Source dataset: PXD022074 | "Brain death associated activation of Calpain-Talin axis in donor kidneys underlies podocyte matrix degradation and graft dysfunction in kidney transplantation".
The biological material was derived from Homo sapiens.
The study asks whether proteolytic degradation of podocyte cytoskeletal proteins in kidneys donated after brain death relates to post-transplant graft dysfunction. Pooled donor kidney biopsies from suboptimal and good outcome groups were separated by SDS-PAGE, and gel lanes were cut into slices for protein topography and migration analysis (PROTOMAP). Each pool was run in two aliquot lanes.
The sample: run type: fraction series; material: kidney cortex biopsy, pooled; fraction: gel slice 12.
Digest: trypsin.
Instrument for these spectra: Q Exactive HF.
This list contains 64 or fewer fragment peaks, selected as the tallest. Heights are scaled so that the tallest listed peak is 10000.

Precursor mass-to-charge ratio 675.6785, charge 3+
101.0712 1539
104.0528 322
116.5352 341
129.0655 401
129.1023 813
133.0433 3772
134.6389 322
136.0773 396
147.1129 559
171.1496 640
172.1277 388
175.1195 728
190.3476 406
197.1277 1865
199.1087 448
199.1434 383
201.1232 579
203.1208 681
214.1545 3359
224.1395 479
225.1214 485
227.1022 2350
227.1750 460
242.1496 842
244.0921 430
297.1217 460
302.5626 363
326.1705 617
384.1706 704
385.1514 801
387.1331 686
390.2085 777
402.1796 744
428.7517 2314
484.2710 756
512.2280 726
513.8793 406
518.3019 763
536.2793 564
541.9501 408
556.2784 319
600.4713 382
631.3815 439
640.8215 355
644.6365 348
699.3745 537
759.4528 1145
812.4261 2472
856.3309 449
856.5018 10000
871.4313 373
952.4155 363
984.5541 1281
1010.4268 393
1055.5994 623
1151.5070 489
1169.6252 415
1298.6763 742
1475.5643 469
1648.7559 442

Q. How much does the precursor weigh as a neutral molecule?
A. (m/z − 1.00728) × 3 = 2024.014 Da.

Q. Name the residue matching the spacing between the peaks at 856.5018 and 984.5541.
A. A residue mass of 128.0586, that of glutamine (Q), matches the observed gap of 128.0523.

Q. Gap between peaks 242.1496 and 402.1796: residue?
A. That is a gap of 160.0300, so it matches cysteine (C) with carbamidomethylation (residue mass 160.0306).

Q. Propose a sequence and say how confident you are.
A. QIC(cam)PEVENAQPGALKSQR (confidence 99%)

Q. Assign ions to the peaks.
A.
m/z 101.07: a(1)
m/z 129.07: int. GA
m/z 133.04: imm C(cam)
m/z 175.12: y(1)
m/z 199.11: int. PE-CO
m/z 214.15: a(2)
m/z 224.14: b(2)-H2O
m/z 225.12: b(2)-NH3
m/z 227.10: int. PE
m/z 242.15: b(2)
m/z 244.09: int. EN
m/z 326.17: int. PEV
m/z 384.17: b(3)-H2O
m/z 385.15: b(3)-NH3
m/z 387.13: int. C(cam)PE
m/z 390.21: y(3)
m/z 402.18: b(3)
m/z 428.75: y(8)++
m/z 484.27: y(9)-NH3++
m/z 518.30: y(4)
m/z 541.95: y(15)+++
m/z 631.38: y(5)
m/z 699.37: y(13)++
m/z 759.45: y(7)
m/z 812.43: y(15)++
m/z 856.50: y(8)
m/z 952.42: b(8)-H2O
m/z 984.55: y(9)
m/z 1055.60: y(10)
m/z 1151.51: b(10)-H2O
m/z 1169.63: y(11)
m/z 1298.68: y(12)